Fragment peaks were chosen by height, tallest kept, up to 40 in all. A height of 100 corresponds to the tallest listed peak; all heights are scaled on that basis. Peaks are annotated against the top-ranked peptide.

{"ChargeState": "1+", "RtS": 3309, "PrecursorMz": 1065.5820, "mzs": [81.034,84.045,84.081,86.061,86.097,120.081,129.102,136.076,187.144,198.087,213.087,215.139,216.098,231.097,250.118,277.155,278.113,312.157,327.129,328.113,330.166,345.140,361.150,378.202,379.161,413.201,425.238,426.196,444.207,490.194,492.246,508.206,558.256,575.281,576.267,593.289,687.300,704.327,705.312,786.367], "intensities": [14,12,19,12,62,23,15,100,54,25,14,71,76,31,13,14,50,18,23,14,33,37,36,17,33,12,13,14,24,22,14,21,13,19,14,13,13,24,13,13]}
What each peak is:
b2 +TL: 215.139
b3 +Y: 378.202
b4 +N: 492.246
b5 +T: 593.289
b5-H2O: 575.281
b5-NH3: 576.267
b6-H2O: 704.327
b6-NH3: 705.312
a2: 187.144
TEV-H2O internal: 312.157
NTE-H2O internal: 327.129
TEV internal: 330.166
NTE internal: 345.140
YNT-H2O internal: 361.150
YNT internal: 379.161
NTEV internal: 444.207
YNTE internal: 508.206
imm(E-H2O): 84.045
imm(L/I): 86.097
imm(Y): 136.076
Proposed peptide: TLYNTEVLL 98%
Modified residues: none
Chemical formula: C49H80N10O16
Precursor mass error: -0.6 ppm
Matched intensity: 60%
Backbone bonds with an ion: 4 of 8

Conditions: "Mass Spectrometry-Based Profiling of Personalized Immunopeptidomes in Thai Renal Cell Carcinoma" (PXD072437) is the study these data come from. The specimen is from Homo sapiens. Tissue pulverised and lysed; HLA class I complexes immunopurified with W6/32 antibody on Protein G; peptides eluted in 10% acetic acid; offline RP-HPLC into 11 pooled fractions; nano LC-MS/MS on Q Exactive, label-free. Sample details: material: kidney tumour tissue; clinical group: renal cell carcinoma; extract: HLA class I immunopeptides (W6/32 immunoprecipitation); fraction: 6. Was there a digestion step? No, the peptides were measured without protease treatment. Measurements were performed with Q Exactive HF as the instrument.